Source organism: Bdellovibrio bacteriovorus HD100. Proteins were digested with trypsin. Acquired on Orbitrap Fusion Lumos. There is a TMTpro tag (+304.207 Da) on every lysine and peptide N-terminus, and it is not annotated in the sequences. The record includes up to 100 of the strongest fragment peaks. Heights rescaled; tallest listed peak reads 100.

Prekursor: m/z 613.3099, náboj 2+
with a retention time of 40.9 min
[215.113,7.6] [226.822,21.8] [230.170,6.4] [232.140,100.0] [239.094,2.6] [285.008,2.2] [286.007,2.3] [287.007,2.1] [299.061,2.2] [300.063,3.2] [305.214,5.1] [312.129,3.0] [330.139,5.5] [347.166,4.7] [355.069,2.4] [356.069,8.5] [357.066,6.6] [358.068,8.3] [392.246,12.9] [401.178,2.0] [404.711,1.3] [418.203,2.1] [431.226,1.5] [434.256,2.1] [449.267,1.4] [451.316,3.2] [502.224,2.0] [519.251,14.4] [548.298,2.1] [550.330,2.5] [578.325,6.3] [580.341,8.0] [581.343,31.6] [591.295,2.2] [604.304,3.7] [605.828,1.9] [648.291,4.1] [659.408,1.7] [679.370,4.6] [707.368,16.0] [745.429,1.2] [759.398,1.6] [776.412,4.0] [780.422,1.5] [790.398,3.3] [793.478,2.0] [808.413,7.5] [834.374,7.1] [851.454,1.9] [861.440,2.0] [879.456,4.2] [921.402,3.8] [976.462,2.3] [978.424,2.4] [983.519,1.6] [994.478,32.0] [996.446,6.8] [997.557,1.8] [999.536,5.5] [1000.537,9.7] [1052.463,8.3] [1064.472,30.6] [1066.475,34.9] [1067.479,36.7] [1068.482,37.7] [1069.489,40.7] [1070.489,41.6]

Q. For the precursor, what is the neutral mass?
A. The value is 1224.605 Da, the product of (m/z − 1.00728) and 2.

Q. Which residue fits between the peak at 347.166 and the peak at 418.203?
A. Subtraction gives 71.037, which matches the residue mass of alanine (A) (71.037).

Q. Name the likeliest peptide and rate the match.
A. SWETADGR, 99%

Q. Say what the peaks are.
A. 232.14 y2; 347.17 y3; 418.20 y4; 519.25 y5; 648.29 y6; 834.37 y7; 392.25 b1; 578.33 b2; 707.37 b3; 808.41 b4; 879.46 b5; 994.48 b6; 215.11 y2-NH3; 330.14 y3-NH3; 401.18 y4-NH3; 502.22 y5-NH3; 790.40 b4-H2O; 861.44 b5-H2O; 976.46 b6-H2O; 550.33 a2; 679.37 a3; 780.42 a4; 851.45 a5; 604.30 p-H2O²⁺; 305.21 cleaved tag

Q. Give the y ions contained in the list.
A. y2, y3, y4, y5, y6 and y7.

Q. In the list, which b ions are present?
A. b1, b2, b3, b4, b5 and b6.

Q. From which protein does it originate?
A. Thymidylate synthase (thyA, Q6MID2), residues 100 to 107.

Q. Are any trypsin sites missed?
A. Zero missed sites.